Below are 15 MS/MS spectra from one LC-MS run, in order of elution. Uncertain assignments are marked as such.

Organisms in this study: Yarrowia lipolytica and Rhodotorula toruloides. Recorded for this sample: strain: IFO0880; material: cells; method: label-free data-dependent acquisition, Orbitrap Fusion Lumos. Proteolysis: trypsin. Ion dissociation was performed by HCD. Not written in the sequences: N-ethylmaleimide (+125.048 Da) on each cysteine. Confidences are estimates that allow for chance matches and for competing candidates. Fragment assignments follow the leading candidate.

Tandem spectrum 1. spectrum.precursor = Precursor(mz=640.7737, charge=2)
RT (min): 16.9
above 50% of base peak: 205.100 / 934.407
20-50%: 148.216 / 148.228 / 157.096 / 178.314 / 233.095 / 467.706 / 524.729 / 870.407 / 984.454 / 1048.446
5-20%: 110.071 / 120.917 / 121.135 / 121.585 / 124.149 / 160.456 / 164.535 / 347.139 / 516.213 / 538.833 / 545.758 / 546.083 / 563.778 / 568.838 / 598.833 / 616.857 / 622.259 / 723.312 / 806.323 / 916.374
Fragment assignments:
723.312	y5
934.407	y7
467.706	y7++
1048.446	y8
524.729	y8++
233.095	b2
347.139	b3
870.407	y7-CH4SO
984.454	y8-CH4SO
516.213	y8-NH3++
205.100	a2
110.071	immonium H
Peptide call: TMNPNYM(ox)EHK 90%
Matched intensity: 59%

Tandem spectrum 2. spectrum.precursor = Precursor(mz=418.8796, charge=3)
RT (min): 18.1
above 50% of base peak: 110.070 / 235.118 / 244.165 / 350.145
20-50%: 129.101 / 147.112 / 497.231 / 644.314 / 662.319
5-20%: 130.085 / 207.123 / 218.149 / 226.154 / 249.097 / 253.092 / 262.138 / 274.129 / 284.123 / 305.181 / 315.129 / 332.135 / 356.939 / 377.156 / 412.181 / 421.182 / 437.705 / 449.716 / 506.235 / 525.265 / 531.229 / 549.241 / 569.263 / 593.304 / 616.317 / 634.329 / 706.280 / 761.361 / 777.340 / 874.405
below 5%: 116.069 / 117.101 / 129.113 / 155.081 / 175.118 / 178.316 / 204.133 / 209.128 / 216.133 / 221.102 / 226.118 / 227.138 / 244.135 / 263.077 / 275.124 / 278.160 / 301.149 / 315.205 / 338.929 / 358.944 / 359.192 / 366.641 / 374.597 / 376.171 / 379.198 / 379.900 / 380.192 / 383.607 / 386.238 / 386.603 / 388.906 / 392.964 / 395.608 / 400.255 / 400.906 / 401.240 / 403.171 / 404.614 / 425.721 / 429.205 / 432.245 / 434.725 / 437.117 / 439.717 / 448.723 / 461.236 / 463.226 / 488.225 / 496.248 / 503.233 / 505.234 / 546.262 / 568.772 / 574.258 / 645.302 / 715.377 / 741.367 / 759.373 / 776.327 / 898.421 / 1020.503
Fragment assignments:
147.112	y1
244.165	y2
359.192	y3
496.248	y4
593.304	y5
1020.503	y9
235.118	b2
421.182	b4
549.241	b5
275.124	b5++
662.319	b6
759.373	b7
380.192	b7++
448.723	b8++
506.235	b9++
129.101	y1-H2O
130.085	y1-NH3
226.154	y2-H2O
227.138	y2-NH3
274.129	b3-H2O
403.171	b4-H2O
531.229	b5-H2O
644.314	b6-H2O
645.302	b6-NH3
741.367	b7-H2O
439.717	b8-H2O++
497.231	b9-H2O++
207.123	a2
634.329	a6
155.081	int(PG)
253.092	int(HD)
284.123	int(PGE)
315.129	int(GEQ)
350.145	int(PHD)
412.181	int(PGEQ)
463.226	int(LPHD)
525.265	int(PGEQL)
110.070	immonium H
Peptide call: HPGEQLPHDPK 99%
Matched intensity: 71%

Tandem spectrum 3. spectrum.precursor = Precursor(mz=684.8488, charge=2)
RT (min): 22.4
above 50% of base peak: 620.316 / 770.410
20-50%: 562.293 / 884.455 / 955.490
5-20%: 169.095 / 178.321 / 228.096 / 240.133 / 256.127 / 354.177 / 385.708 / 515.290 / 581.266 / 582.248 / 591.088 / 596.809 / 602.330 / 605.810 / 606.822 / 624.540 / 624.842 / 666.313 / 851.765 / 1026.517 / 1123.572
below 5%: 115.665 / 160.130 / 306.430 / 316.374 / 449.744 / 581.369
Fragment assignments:
515.290	y5
602.330	y6
770.410	y8
385.708	y8++
884.455	y9
955.490	y10
1026.517	y11
1123.572	y12
562.293	y12++
605.810	y13++
596.809	y13-H2O++
228.096	b3-H2O
581.266	b7-H2O
582.248	b7-NH3
169.095	int(PA)
240.133	int(PAA)
256.127	int(SPA)
354.177	int(PAAN)
Peptide call: ASSPAANPASPTAAR 99%
Matched intensity: 70%; Taxon: Rhodotorula toruloides

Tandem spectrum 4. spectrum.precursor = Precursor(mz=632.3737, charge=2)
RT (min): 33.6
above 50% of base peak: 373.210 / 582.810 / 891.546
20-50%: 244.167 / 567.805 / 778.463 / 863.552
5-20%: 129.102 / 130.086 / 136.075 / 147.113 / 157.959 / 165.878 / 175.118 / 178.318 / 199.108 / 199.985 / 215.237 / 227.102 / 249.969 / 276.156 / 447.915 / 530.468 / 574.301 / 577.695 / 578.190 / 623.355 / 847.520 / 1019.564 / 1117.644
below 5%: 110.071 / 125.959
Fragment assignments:
147.113	y1
276.156	y2
373.210	y3
778.463	b8
891.546	b9
1117.644	b11
129.102	y1-H2O
130.086	y1-NH3
863.552	a9
199.108	int(PT)
227.102	int(PE)
Peptide call: LAARPAPTLPEK 90%
Matched intensity: 54%

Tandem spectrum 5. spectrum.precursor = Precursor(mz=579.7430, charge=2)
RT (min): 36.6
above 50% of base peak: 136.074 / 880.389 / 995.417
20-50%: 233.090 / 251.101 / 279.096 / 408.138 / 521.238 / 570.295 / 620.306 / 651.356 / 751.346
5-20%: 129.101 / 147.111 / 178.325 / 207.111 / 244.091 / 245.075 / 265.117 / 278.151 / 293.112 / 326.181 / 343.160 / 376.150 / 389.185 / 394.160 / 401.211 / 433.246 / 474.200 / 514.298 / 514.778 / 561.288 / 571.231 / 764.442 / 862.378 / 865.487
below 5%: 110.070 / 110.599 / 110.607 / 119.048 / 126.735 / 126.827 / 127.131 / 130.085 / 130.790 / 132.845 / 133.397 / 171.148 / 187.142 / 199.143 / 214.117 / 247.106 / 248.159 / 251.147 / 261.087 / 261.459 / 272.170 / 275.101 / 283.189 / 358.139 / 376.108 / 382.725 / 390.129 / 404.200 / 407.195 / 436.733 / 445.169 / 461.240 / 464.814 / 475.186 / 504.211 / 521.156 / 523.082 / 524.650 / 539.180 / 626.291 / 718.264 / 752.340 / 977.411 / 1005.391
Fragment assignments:
147.111	y1
278.151	y2
407.195	y3
521.238	y4
620.306	y5
751.346	y6
880.389	y7
995.417	y8
279.096	b2
408.138	b3
539.180	b4
129.101	y1-H2O
130.085	y1-NH3
389.185	y3-H2O
504.211	y4-NH3
862.378	y7-H2O
977.411	y8-H2O
261.087	b2-H2O
390.129	b3-H2O
251.101	a2
571.231	precursor-NH3++
214.117	int(VN)
244.091	int(NE)
245.075	int(DE)
343.160	int(VNE)
474.200	int(EMVN)
475.186	int(DEMV)
136.074	immonium Y
Peptide call: YDEMVNEMK 99%
Matched intensity: 65%

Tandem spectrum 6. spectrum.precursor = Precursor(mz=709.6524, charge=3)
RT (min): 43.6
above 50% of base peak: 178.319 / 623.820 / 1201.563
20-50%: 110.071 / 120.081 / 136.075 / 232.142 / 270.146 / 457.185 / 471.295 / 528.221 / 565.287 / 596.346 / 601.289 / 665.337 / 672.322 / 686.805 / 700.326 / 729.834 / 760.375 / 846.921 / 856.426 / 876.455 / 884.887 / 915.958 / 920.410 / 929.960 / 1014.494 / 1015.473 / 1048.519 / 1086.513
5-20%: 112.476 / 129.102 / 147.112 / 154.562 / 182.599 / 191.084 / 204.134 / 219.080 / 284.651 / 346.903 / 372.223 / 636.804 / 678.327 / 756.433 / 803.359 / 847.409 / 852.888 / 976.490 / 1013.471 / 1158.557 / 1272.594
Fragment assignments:
232.142	y2
760.375	y6
1201.563	y10
601.289	y10++
1272.594	y11
636.804	y11++
729.834	y13++
803.359	y14++
884.887	y15++
920.410	y16++
1086.513	y9-H2O
852.888	y15-CH4SO++
270.146	b3-H2O
110.071	immonium H
136.075	immonium Y
Peptide call: SSLAYM(ox)GEAPQSEYLHDGR 90%
Matched intensity: 31%

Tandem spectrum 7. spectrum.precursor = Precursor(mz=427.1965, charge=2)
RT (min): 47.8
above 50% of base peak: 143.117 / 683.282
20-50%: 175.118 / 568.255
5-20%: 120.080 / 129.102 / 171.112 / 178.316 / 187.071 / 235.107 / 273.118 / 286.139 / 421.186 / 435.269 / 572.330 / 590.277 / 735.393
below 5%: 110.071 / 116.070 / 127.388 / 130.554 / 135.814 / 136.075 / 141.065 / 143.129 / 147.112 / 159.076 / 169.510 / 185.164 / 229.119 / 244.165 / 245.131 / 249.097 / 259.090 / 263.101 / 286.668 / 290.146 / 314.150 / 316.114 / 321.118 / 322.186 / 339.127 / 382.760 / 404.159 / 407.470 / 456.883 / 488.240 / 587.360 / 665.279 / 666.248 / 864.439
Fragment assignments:
175.118	y1
290.146	y2
421.186	y3
568.255	y4
683.282	y5
171.112	b2
286.139	b3
273.118	y2-NH3
404.159	y3-NH3
665.279	y5-H2O
666.248	y5-NH3
143.117	a2
229.119	int(LD)
235.107	int(DF-CO)
263.101	int(DF)
120.080	immonium F
Peptide call: GLDFMDR 99%
Matched intensity: 73%

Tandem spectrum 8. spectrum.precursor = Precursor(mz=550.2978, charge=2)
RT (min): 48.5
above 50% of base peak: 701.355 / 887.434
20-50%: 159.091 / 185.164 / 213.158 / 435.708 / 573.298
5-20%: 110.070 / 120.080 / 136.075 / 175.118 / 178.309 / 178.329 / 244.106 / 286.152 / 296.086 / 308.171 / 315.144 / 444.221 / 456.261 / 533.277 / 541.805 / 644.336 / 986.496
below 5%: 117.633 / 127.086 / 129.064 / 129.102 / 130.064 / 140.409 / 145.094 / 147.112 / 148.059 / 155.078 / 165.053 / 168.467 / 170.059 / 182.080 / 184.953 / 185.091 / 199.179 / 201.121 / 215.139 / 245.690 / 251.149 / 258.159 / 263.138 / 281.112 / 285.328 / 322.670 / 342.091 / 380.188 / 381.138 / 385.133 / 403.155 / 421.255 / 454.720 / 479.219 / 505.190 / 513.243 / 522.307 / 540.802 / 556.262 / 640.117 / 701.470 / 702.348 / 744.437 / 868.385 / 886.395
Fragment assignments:
175.118	y1
573.298	y5
644.336	y6
322.670	y6++
701.355	y7
887.434	y8
444.221	y8++
986.496	y9
213.158	b2
456.261	b4
556.262	y5-NH3
435.708	y8-NH3++
185.164	a2
129.064	int(GA)
185.091	int(PS)
244.106	int(WG)
258.159	int(VW-CO)
286.152	int(VW)
315.144	int(WGA)
159.091	immonium W
Peptide call: IVWGAPSVDR 99%
Matched intensity: 71%

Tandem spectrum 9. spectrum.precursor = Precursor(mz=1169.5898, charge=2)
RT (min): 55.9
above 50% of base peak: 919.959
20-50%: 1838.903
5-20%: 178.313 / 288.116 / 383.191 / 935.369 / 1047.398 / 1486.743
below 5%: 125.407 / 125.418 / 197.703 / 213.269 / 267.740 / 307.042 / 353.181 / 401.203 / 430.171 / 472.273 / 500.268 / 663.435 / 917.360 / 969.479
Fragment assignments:
1486.743	y16
1838.903	y20
919.959	y20++
969.479	y21++
288.116	b3
401.203	b4
500.268	b5
383.191	b4-H2O
472.273	a5
353.181	int(PPAS)
Peptide call: EASLVPPASPSPAPSSISGSAAETK 60%

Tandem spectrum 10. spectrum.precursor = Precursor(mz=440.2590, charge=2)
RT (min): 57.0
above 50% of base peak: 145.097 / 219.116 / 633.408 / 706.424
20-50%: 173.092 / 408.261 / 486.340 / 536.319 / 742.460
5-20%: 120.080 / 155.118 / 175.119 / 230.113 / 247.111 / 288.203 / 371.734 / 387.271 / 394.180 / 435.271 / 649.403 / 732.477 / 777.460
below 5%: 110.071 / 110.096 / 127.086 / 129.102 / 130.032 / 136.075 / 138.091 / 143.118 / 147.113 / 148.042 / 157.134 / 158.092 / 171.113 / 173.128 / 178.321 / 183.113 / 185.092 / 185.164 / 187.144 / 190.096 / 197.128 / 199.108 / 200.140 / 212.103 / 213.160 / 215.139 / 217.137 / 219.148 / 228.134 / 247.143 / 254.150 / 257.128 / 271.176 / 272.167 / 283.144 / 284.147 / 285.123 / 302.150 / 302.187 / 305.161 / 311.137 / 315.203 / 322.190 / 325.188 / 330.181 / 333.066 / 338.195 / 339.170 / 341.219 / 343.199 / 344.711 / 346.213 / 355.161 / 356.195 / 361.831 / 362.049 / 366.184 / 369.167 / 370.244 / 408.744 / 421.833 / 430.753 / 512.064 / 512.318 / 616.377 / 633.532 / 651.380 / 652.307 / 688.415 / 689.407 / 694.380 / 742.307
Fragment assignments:
175.119	y1
288.203	y2
387.271	y3
486.340	y4
633.408	y5
732.477	y6
247.111	b2
394.180	b3
158.092	y1-NH3
271.176	y2-NH3
370.244	y3-NH3
616.377	y5-NH3
183.113	b2-CH4SO
330.181	b3-CH4SO
219.116	a2
366.184	a3
408.261	precursor-CH4SO++
346.213	int(VFV)
120.080	immonium F
Peptide call: M(ox)VFVVLR 99%
Matched intensity: 43%

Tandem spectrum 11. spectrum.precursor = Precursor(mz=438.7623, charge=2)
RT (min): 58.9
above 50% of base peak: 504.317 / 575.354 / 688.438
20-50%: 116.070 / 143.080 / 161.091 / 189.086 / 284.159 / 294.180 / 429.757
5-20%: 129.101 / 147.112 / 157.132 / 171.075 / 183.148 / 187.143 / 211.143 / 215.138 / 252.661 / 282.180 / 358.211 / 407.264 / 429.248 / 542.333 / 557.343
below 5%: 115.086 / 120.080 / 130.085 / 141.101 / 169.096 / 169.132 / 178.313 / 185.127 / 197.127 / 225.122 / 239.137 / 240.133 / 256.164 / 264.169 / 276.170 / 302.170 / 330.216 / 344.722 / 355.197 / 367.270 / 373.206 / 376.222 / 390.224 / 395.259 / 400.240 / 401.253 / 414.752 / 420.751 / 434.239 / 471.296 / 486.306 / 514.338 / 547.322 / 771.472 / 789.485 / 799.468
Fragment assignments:
147.112	y1
294.180	y2
407.264	y3
504.317	y4
252.661	y4++
575.354	y5
688.438	y6
344.722	y6++
789.485	y7
189.086	b2
302.170	b3
373.206	b4
129.101	y1-H2O
130.085	y1-NH3
276.170	y2-H2O
486.306	y4-H2O
771.472	y7-H2O
171.075	b2-H2O
284.159	b3-H2O
355.197	b4-H2O
161.091	a2
429.757	precursor-H2O++
141.101	int(AP-CO)
157.132	int(LA-CO)
169.096	int(AP)
183.148	int(PL-CO)
185.127	int(LA)
187.143	int(TL-CO)
197.127	int(TL-H2O)
211.143	int(PL)
215.138	int(TL)
282.180	int(LAP)
358.211	int(PLF)
429.248	int(APLF)
120.080	immonium F
Peptide call: STLAPLFK 99%
Matched intensity: 81%

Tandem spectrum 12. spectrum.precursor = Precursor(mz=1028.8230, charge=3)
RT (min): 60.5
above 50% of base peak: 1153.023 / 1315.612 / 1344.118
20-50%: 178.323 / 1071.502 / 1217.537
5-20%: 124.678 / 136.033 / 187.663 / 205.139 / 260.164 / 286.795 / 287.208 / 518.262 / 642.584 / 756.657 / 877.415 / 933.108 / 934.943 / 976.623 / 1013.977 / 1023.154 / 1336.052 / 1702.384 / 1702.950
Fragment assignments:
518.262	y5
934.943	y17++
1013.977	y19++
1071.502	y20++
1153.023	y21++
1217.537	y22++
1315.612	y24++
1344.118	y25++
1023.154	precursor-NH3+++
Peptide call: VGLQGPVEYDASNPRPLPMEGETEGEQGK 90%
Matched intensity: 65%

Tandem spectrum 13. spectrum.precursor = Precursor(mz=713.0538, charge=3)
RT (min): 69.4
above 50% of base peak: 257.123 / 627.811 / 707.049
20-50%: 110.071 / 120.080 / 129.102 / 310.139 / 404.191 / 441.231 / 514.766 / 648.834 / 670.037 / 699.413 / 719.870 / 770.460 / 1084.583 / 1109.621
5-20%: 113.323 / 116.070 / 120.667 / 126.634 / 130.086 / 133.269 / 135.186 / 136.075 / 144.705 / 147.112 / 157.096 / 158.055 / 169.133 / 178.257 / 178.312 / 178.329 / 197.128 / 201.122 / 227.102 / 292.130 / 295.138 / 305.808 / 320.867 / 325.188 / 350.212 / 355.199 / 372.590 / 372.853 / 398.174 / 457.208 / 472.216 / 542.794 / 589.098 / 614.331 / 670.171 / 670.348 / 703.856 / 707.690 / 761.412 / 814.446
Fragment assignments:
699.413	y7
350.212	y7++
770.460	y8
1109.621	y11
670.037	y19+++
441.231	b8++
514.766	b9++
627.811	b11++
719.870	b13++
707.049	precursor-H2O+++
120.080	immonium F
Peptide call: ERRPGGVEFPELAPLVSGAR 45%; alternatively ERRPGGVEFPEIAPLVSGAR 45%
I/L variants: identical fragment masses.

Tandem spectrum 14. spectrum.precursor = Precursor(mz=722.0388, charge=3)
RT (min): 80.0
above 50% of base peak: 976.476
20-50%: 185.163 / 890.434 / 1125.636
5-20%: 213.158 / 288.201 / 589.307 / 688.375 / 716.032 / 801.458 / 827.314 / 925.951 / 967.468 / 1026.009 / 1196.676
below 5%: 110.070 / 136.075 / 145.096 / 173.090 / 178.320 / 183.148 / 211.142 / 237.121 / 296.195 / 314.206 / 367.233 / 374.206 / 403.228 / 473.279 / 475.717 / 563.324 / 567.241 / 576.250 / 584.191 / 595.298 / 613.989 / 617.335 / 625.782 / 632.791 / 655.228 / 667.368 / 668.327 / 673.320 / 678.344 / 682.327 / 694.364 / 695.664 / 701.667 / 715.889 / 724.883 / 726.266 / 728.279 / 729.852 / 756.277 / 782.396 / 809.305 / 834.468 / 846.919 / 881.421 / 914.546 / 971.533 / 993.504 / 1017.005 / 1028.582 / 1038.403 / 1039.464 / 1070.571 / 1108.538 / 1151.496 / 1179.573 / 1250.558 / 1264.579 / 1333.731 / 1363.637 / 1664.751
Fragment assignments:
288.201	y2
403.228	y3
589.307	y4
688.375	y5
801.458	y6
914.546	y7
1028.582	y8
1125.636	y9
563.324	y9++
1196.676	y10
1333.731	y11
667.368	y11++
724.883	y12++
782.396	y13++
846.919	y14++
890.434	y15++
925.951	y16++
976.476	y17++
1026.009	y18++
213.158	b2
314.206	b3
1039.464	b10
1250.558	b12
625.782	b12++
1363.637	b13
682.327	b13++
881.421	y15-H2O++
967.468	y17-H2O++
1017.005	y18-H2O++
296.195	b3-H2O
367.233	b4-H2O
475.717	b9-H2O++
673.320	b13-H2O++
185.163	a2
716.032	precursor-H2O+++
145.096	int(TA-CO)
173.090	int(TA)
110.070	immonium H
Peptide call: LVTASEDDHAPNLLVWDLR 99%
Matched intensity: 82%

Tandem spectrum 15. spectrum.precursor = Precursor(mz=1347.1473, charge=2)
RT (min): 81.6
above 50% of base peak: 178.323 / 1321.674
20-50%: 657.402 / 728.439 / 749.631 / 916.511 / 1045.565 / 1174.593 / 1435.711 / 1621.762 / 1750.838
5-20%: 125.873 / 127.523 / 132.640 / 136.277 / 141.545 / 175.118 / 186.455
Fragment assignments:
175.118	y1
657.402	y6
728.439	y7
916.511	y9
1045.565	y10
1174.593	y11
1321.674	y12
1435.711	y13
1621.762	y15
1750.838	y16
Peptide call: VTLADAGDSIEDANFEESTANAAILR 90%
Matched intensity: 63%